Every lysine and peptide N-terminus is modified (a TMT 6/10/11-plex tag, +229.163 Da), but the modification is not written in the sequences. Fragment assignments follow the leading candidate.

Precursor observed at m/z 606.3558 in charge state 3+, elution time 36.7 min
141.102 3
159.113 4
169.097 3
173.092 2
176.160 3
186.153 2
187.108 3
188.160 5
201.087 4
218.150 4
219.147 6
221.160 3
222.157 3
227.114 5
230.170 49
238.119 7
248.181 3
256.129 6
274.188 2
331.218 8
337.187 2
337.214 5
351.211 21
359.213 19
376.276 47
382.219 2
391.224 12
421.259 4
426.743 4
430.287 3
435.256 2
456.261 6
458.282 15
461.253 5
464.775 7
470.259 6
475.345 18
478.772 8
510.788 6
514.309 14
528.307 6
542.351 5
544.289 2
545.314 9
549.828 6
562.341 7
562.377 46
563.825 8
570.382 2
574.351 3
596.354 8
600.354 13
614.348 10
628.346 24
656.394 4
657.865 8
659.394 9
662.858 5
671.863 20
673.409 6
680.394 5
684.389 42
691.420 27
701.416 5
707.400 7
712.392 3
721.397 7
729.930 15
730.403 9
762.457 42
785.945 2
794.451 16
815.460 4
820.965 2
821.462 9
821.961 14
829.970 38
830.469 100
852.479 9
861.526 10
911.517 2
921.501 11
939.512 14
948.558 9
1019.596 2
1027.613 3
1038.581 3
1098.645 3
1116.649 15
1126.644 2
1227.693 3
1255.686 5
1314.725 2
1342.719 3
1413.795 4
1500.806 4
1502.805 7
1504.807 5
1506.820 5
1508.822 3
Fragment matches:
y1 +K 376.276
y2 +V 475.345
y3 +S 562.377
y4 +E 691.420
y5 +A 762.457
y6 +V 861.526
y7 +S 948.558
y8 +A 1019.596
y9 +P 1116.649
y11^2 +SR 680.394
y12^2 +V 729.930
b1 +E 359.213
b2 +V 458.282
b3 +S 545.314
b4 +R 701.416
b4^2 351.211
b6^2 +PA 435.256
b7^2 +S 478.772
b8^2 +V 528.307
b9 +A 1126.644
b9^2 563.825
b10 +E 1255.686
b10^2 628.346
b11 +S 1342.719
b11^2 671.863
b12^2 +V 721.397
y4-H2O 673.409
y9-H2O 1098.645
y9-H2O^2 549.828
b4-NH3 684.389
b5-NH3^2 391.224
b6-NH3 852.479
b6-NH3^2 426.743
b7-NH3 939.512
b7-NH3^2 470.259
b8-NH3 1038.581
b11-H2O^2 662.858
b12-H2O^2 712.392
a1 331.218
a2 430.287
a10 1227.693
a11 1314.725
precursor-H2O^3 600.354
internal PA-CO 141.102
internal VS-CO 159.113
internal PA 169.097
internal AE-CO 173.092
internal VS 187.108
internal AE 201.087
internal PAS-H2O 238.119
internal PAS 256.129
whole tag 230.170
Call: EVSRPASVAESVK (prob. 99%)
Monoisotopic mass: 1816.0460 Da
Bond coverage: 12 of 12
Protein match: Microtubule-associated protein futsch (futsch, Q9W596)
Protein positions: 3409-3421
Protein's organism: Drosophila melanogaster
Neutral mass: 1816.046 Da
Residues whose order the peaks leave open: none

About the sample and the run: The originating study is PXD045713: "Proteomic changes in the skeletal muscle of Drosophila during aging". Origin (species): Drosophila melanogaster. Experimental condition: run type: fraction series; strain: w1118; material: thorax (skeletal muscle), male; mixed conditions: age 1 week and 8 weeks; fraction: 12. The digesting enzyme was trypsin. Precursors were fragmented using HCD; instrument: Orbitrap Fusion.